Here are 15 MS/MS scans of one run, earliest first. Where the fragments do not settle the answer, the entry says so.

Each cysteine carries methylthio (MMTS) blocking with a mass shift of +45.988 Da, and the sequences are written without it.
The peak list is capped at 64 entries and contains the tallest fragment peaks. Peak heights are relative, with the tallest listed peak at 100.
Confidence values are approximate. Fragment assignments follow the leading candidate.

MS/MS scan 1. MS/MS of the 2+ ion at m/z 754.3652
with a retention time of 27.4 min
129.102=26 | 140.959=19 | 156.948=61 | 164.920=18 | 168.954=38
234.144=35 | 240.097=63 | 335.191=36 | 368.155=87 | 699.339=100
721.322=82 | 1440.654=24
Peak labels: 129.102 -> y1-H2O, 234.144 -> y2, 240.097 -> b2, 335.191 -> y3, 368.155 -> b3
Best candidate: [Gln->pyro-Glu]-QQQQQQNHGITSK (confidence 0.90)
Formula: C61H98N22O23; Explained intensity: 42%; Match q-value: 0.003; From protein: Vacuolar segregation protein 7 (VAC7, P53950); Position in protein: 480-492; Taxon: Saccharomyces cerevisiae

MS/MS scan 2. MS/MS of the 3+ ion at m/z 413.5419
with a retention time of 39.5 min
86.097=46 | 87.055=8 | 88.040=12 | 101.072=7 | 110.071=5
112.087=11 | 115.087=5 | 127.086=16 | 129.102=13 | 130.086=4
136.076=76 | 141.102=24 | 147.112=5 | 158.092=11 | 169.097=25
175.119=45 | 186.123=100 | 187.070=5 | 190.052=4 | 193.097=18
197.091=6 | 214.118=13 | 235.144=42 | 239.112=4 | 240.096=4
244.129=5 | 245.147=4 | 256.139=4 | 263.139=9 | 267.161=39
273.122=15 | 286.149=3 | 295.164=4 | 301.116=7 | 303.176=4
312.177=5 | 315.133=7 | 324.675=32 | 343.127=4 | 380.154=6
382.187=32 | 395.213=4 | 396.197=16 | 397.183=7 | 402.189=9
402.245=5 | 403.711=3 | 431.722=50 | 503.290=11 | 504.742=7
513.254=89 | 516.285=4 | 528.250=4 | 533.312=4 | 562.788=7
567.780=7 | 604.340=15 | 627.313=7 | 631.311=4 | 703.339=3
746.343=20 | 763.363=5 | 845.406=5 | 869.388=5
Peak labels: 87.055 -> a1, 88.040 -> imm D, 112.087 -> imm R-NH3, 136.076 -> imm Y, 158.092 -> y1-NH3, 175.119 -> y1, 186.123 -> a2, 197.091 -> b2-NH3, 214.118 -> b2, 235.144 -> int VY-CO, 263.139 -> int VY, 267.161 -> y4++, 324.675 -> y5++, 382.187 -> y6++, 431.722 -> y7++, 504.742 -> y8-NH3++, 513.254 -> y8++, 516.285 -> y4-NH3, 533.312 -> y4, 562.788 -> y9++, 631.311 -> y5-NH3, 746.343 -> y6-NH3, 763.363 -> y6, 845.406 -> y7-NH3
Best candidate: NVYVDDTTRR (confidence 0.99)
Formula: C51H83N17O19; Explained intensity: 64%; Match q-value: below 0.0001

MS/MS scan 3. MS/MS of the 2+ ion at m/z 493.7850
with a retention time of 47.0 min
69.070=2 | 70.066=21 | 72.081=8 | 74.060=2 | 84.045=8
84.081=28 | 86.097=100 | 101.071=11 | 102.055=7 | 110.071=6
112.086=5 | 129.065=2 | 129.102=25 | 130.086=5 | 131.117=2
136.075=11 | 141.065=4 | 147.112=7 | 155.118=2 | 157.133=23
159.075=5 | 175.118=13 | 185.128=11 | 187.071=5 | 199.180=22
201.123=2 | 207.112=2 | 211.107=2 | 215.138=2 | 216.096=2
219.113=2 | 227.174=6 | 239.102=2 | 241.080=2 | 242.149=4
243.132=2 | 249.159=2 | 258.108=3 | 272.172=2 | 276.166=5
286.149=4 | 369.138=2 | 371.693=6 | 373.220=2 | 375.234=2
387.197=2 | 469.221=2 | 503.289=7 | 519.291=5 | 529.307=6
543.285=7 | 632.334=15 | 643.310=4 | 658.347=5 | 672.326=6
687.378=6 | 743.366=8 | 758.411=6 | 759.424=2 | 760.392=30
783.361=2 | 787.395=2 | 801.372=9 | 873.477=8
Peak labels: 72.081 -> imm V, 74.060 -> imm T, 84.045 -> imm E-H2O, 86.097 -> imm L/I, 101.071 -> imm Q, 102.055 -> imm E, 112.086 -> imm R-NH3, 175.118 -> y1, 199.180 -> a2, 201.123 -> int VT, 227.174 -> b2, 242.149 -> int LQ, 258.108 -> int QE, 276.166 -> y2, 371.693 -> y6-H2O++, 375.234 -> y3, 503.289 -> y4, 632.334 -> y5, 743.366 -> y6-NH3, 760.392 -> y6, 873.477 -> y7
Best candidate: ILQEQVTR (confidence 0.99)
Formula: C42H75N13O14; Explained intensity: 52%; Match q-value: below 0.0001; From protein: Glycogen debranching enzyme (GDB1, Q06625); Position in protein: 1158-1165; Taxon: Saccharomyces cerevisiae

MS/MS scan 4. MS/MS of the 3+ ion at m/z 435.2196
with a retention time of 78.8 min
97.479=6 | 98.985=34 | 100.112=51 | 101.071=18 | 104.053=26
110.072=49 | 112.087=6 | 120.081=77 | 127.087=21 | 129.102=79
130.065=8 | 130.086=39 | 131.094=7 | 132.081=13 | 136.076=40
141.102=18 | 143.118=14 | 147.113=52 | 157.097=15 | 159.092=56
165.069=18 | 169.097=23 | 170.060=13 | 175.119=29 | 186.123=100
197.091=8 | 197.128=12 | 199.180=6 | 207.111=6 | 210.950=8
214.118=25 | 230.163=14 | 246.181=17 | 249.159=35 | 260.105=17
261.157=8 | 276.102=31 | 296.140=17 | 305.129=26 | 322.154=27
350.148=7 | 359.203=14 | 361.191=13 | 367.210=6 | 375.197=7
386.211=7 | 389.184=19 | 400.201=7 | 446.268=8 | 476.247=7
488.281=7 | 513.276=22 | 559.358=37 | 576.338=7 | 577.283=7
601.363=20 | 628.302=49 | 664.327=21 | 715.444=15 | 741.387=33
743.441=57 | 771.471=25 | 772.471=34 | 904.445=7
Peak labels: 110.072 -> imm H, 129.102 -> y1-H2O, 130.086 -> y1-NH3, 136.076 -> imm Y, 147.113 -> y1, 159.092 -> imm W, 186.123 -> a2, 197.091 -> b2-NH3, 214.118 -> b2, 367.210 -> y3-H2O, 400.201 -> b3, 513.276 -> y5, 628.302 -> y6, 741.387 -> y7, 904.445 -> y8
Best candidate: NVWYIDGAHTK (confidence 0.99)
Formula: C60H86N16O17; Explained intensity: 38%; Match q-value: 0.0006; From protein: Folylpolyglutamate synthase (MET7, Q08645); Position in protein: 391-401; Taxon: Saccharomyces cerevisiae

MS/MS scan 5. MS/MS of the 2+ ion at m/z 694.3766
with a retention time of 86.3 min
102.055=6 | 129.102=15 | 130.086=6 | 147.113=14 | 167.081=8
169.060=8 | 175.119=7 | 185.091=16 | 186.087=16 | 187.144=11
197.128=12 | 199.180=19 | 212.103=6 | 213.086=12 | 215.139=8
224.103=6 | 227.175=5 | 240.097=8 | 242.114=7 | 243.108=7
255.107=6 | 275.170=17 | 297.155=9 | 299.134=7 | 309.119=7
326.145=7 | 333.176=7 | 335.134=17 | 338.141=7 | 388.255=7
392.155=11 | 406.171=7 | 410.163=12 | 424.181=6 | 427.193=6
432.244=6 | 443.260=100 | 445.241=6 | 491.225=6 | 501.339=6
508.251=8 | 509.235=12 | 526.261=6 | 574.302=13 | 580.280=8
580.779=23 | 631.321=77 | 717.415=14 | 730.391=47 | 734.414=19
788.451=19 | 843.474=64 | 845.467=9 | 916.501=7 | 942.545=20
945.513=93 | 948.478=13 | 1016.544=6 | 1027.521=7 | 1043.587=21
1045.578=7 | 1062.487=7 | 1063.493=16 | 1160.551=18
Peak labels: 102.055 -> imm E, 129.102 -> y1-H2O, 130.086 -> y1-NH3, 147.113 -> y1, 187.144 -> a2, 197.128 -> b2-H2O, 215.139 -> b2, 275.170 -> y2, 388.255 -> y3, 501.339 -> y4, 717.415 -> y6, 788.451 -> y7, 916.501 -> y8
Best candidate: LTEQQASEILQK (confidence 0.90)
Formula: C59H102N16O22; Explained intensity: 14%; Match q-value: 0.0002; From protein: Helicase SEN1 (SEN1, Q00416); Position in protein: 897-908; Taxon: Saccharomyces cerevisiae

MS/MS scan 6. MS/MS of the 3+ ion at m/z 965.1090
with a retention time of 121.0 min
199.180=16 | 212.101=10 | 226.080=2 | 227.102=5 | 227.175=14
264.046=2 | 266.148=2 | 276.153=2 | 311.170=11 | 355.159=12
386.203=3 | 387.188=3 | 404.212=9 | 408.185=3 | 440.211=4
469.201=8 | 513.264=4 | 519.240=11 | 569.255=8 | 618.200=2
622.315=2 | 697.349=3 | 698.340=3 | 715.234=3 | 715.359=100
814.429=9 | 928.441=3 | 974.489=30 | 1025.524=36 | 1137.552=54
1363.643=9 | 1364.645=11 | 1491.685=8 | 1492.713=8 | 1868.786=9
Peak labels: 199.180 -> a2, 212.101 -> int NP, 227.102 -> int PE, 227.175 -> b2, 264.046 -> int NC, 276.153 -> y2, 311.170 -> int PNV, 355.159 -> int PEQ, 386.203 -> y3-H2O, 387.188 -> y3-NH3, 404.212 -> y3, 440.211 -> int PVDQ, 469.201 -> int PEQN, 513.264 -> y9++, 519.240 -> y4, 569.255 -> int PVDQE, 618.200 -> int PEQNC, 622.315 -> int PNVPVD, 697.349 -> y6-H2O, 698.340 -> y6-NH3, 715.359 -> y6, 814.429 -> y7, 974.489 -> b8, 1025.524 -> y9, 1137.552 -> b9, 1363.643 -> b11, 1364.645 -> b11 13C, 1868.786 -> b15
Best candidate: LLVDDRFDYPEQNCNPNVPVDQEK (confidence 0.90)
Formula: C124H189N33O43S2; Explained intensity: 93%; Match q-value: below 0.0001; From protein: E3 ubiquitin-protein ligase MAG2 (MAG2, Q06436); Position in protein: 160-183; Taxon: Saccharomyces cerevisiae

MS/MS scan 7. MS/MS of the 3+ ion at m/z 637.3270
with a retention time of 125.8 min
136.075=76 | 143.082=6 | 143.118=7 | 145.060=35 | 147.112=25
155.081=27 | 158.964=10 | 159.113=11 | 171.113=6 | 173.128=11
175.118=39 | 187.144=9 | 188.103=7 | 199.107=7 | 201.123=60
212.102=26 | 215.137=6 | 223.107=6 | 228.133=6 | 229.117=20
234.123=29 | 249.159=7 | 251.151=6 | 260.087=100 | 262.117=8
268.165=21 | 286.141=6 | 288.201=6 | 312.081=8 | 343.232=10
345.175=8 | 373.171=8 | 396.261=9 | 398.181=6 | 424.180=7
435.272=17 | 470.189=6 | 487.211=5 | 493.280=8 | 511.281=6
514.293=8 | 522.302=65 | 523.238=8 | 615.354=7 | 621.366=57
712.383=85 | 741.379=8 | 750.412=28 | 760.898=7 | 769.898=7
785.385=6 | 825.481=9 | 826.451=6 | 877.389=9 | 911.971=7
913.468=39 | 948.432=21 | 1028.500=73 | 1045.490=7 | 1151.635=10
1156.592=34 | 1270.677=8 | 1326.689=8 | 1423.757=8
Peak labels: 136.075 -> imm Y, 143.118 -> int GL-CO, 145.060 -> b2, 155.081 -> int PG, 171.113 -> int GL, 175.118 -> y1, 201.123 -> int DL-CO, 212.102 -> int NP, 228.133 -> int LN, 229.117 -> int DL, 260.087 -> b3, 268.165 -> int PGL, 286.141 -> int GDL, 288.201 -> y2, 345.175 -> a4, 373.171 -> b4, 396.261 -> int PGLK, 435.272 -> y3, 470.189 -> b5-NH3, 487.211 -> b5, 522.302 -> y4, 621.366 -> y5, 712.383 -> y12++, 750.412 -> y6, 760.898 -> y13-NH3++, 911.971 -> y16++, 913.468 -> y7, 1028.500 -> y8, 1156.592 -> y9, 1326.689 -> y11, 1423.757 -> y12
Best candidate: SGDLNPGLKDYEVSFLR (confidence 0.99)
Formula: C85H132N22O28; Explained intensity: 75%; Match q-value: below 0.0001; From protein: rRNA processing protein RCL1 (RCL1, Q08096); Position in protein: 38-54; Taxon: Saccharomyces cerevisiae

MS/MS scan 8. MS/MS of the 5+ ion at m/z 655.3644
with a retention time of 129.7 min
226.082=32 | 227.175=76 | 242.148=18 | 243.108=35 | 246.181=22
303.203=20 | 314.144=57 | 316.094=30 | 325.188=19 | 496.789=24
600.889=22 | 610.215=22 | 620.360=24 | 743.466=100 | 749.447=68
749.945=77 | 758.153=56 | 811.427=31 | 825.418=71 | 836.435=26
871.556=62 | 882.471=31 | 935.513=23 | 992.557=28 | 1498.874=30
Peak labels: 227.175 -> b2, 242.148 -> int IQ, 243.108 -> int QN, 246.181 -> y2, 303.203 -> y3, 314.144 -> int QNA, 743.466 -> y7, 749.447 -> y14++, 749.945 -> y14++ 13C, 871.556 -> y8, 935.513 -> y25+++
Best candidate: IIQNAQQTFHIDHTKPSDLTIKDIVLGVK (confidence 0.90)
Formula: C147H242N40O44; Explained intensity: 56%; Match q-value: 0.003; From protein: DNA-directed RNA polymerase II subunit RPB1 (RPO21, P04050); Position in protein: 963-991; Taxon: Saccharomyces cerevisiae

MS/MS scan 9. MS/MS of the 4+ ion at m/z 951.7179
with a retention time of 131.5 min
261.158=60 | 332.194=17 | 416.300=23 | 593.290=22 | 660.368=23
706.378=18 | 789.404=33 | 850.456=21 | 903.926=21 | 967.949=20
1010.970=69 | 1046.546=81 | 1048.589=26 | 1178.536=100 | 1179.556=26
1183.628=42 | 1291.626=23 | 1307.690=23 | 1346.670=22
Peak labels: 261.158 -> b2, 416.300 -> y3, 660.368 -> y5, 789.404 -> y6, 1010.970 -> y18++, 1046.546 -> y9, 1183.628 -> b10, 1346.670 -> y12
Best candidate: FISNSFKPYVLTDASLSQSNEENSVSAVEEDKIR (confidence 0.60); or something else (confidence 0.40)

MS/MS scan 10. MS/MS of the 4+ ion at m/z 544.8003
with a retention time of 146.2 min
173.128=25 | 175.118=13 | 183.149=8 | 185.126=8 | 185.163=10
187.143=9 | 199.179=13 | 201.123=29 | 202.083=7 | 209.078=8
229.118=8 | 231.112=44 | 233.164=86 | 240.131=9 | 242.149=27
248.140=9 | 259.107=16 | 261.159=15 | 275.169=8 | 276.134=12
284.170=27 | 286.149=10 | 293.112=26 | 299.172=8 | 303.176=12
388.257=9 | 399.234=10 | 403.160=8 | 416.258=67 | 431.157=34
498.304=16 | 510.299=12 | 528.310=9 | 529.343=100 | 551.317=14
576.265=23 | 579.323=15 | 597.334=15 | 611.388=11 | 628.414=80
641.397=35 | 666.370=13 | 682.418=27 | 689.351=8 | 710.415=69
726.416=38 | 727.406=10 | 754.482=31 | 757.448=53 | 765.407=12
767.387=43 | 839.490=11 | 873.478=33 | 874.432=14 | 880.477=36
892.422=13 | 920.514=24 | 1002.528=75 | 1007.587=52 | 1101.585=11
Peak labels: 233.164 -> a2, 261.159 -> b2, 284.170 -> y2, 498.304 -> y4, 611.388 -> y5, 726.416 -> y6, 839.490 -> y7, 1007.587 -> y9
Best candidate: FLQFINDKYPALDITLHK (confidence 0.90)
Formula: C104H158N24O27; Explained intensity: 17%; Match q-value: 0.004; From protein: Serine/threonine-protein kinase PSK1 (PSK1, P31374); Position in protein: 795-812; Taxon: Saccharomyces cerevisiae
Another precursor seems to contribute: ERLPTLYEVLIQR, 3+, precursor 543.98. Ions: 175.118 -> y1, 286.149 -> b2, 303.176 -> y2, 399.234 -> b3, 416.258 -> y3, 529.343 -> y4, 597.334 -> b5, 628.414 -> y5, 710.415 -> b6, 873.478 -> b7, 920.514 -> y7, 1002.528 -> b8

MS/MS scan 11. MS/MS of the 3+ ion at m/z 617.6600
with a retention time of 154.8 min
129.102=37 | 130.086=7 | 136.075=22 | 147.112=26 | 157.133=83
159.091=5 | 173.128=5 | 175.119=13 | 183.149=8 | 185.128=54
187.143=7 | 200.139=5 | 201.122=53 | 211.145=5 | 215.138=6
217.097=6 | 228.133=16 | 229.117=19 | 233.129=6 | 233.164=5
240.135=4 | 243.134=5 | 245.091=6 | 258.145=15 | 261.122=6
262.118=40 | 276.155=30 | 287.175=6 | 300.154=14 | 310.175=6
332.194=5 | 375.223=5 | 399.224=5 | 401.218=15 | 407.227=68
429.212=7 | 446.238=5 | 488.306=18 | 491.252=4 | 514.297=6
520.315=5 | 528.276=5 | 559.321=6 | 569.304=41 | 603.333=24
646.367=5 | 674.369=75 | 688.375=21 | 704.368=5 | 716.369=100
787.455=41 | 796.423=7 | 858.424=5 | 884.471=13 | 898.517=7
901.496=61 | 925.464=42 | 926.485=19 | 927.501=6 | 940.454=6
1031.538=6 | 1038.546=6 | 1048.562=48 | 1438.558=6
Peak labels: 129.102 -> y1-H2O, 130.086 -> y1-NH3, 136.075 -> imm Y, 147.112 -> y1, 310.175 -> y2, 407.227 -> y3, 520.315 -> y4, 528.276 -> b9++, 569.304 -> b5, 688.375 -> a6, 716.369 -> b6, 796.423 -> y6, 925.464 -> y7, 1038.546 -> y8
Best candidate: SVRPEFPIEEFLPYK (confidence 0.99)
Formula: C89H131N19O24; Explained intensity: 32%; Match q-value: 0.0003; From protein: Proteasome activator BLM10 (BLM10, P43583); Position in protein: 115-129; Taxon: Saccharomyces cerevisiae

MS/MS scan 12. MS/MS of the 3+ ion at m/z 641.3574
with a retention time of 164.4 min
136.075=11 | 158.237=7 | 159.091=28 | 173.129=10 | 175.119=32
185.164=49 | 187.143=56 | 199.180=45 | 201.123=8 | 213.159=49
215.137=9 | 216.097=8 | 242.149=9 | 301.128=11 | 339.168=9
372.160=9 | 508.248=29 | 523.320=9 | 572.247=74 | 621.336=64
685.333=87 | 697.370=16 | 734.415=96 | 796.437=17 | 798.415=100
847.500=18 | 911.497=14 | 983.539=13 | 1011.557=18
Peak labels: 136.075 -> imm Y, 159.091 -> imm W, 173.129 -> int IS-CO, 175.119 -> y1, 185.164 -> a2, 201.123 -> int IS, 213.159 -> b2, 216.097 -> int SQ, 301.128 -> int WN, 508.248 -> y4-CH4SO, 523.320 -> b5-H2O, 572.247 -> y4, 621.336 -> y5-CH4SO, 685.333 -> y5, 734.415 -> y6-CH4SO, 798.415 -> y6, 847.500 -> y7-CH4SO, 911.497 -> y7, 1011.557 -> b9
Best candidate: VLISQVWNAIIISM[Oxidation]YR (confidence 0.90)
Formula: C89H144N22O23S; Explained intensity: 79%; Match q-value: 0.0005; From protein: 1,3-beta-glucan synthase component FKS1 (FKS1, P38631); Position in protein: 748-763; Taxon: Saccharomyces cerevisiae

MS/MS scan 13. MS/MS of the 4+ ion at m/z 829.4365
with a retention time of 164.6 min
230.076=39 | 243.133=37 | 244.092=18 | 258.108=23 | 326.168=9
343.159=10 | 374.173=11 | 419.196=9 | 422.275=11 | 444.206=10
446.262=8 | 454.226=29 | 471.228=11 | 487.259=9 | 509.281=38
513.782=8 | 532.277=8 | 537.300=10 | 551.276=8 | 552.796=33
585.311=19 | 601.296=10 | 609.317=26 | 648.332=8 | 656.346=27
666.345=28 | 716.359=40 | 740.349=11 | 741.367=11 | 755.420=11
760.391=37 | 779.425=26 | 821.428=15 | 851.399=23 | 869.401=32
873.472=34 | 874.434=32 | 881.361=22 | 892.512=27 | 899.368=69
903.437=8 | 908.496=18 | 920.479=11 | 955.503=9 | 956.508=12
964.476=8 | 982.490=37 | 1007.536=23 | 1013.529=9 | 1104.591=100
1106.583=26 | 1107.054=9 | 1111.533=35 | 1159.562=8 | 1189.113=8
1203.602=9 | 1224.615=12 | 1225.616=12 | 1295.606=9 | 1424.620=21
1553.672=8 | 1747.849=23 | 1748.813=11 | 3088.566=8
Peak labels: 258.108 -> b2, 326.168 -> int PDL, 343.159 -> int NEV, 422.275 -> y3, 454.226 -> int PINE, 537.300 -> y4, 551.276 -> b9++, 552.796 -> y9++, 648.332 -> y5-H2O, 666.345 -> y5, 716.359 -> int PINEVY, 779.425 -> y6, 892.512 -> y7, 920.479 -> b8-H2O, 1007.536 -> y8, 1013.529 -> b17++, 1104.591 -> y9, 1189.113 -> y20++, 1203.602 -> b21-NH3++
Best candidate: EQKPINEVYAQVTHLFQNAPDLLEDFKK (confidence 0.90)
Formula: C151H232N38O46; Explained intensity: 33%; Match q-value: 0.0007; From protein: Transcriptional regulatory protein SIN3 (SIN3, P22579); Position in protein: 442-469; Taxon: Saccharomyces cerevisiae

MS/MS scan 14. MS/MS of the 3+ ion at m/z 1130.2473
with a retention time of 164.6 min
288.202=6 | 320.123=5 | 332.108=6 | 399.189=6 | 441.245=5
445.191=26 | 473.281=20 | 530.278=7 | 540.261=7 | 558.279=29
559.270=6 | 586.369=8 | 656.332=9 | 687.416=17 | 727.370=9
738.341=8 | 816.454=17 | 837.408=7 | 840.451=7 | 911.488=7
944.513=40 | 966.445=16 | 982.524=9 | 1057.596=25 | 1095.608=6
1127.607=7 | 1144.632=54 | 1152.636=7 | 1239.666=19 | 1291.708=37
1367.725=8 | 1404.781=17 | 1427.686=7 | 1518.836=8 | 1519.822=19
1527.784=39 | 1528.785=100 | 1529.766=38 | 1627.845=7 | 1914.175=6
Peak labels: 288.202 -> y2, 332.108 -> int SED, 445.191 -> b4, 473.281 -> y4, 530.278 -> a5, 540.261 -> b5-H2O, 558.279 -> b5, 586.369 -> y5, 687.416 -> y6, 816.454 -> y7, 944.513 -> y8, 1057.596 -> y9, 1127.607 -> y10-NH3, 1144.632 -> y10, 1291.708 -> y11, 1404.781 -> y12, 1518.836 -> y13
Best candidate: LSEDIIPKPNDGEVESFNLFSLQETINALR (confidence 0.90)
Formula: C150H238N38O51; Explained intensity: 48%; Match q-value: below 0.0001; From protein: Uncharacterized protein YJR142W (YJR142W, P47173); Position in protein: 266-295; Taxon: Saccharomyces cerevisiae

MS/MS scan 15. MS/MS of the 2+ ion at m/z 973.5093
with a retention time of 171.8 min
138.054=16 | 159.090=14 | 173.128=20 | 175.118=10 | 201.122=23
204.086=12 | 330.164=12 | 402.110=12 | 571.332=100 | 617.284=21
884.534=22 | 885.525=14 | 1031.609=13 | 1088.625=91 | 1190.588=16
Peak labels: 159.090 -> imm W, 173.128 -> a2, 175.118 -> y1, 201.122 -> b2, 330.164 -> b3, 571.332 -> y4, 884.534 -> y7, 1031.609 -> y8, 1088.625 -> y9
Best candidate: SLEWDNLGFSLLPWIR (confidence 0.90)
Formula: C93H136N22O24; Explained intensity: 77%; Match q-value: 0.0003; From protein: ATP-dependent rRNA helicase SPB4 (SPB4, P25808); Position in protein: 4-19; Taxon: Saccharomyces cerevisiae

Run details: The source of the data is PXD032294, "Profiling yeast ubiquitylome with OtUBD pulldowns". The sample is from Saccharomyces cerevisiae. Recorded for this sample: material: whole cell lysate, affinity pulldown eluate; medium: YPD; time: mid-exponential phase. The digesting enzyme was trypsin. Acquisition instrument: Q Exactive.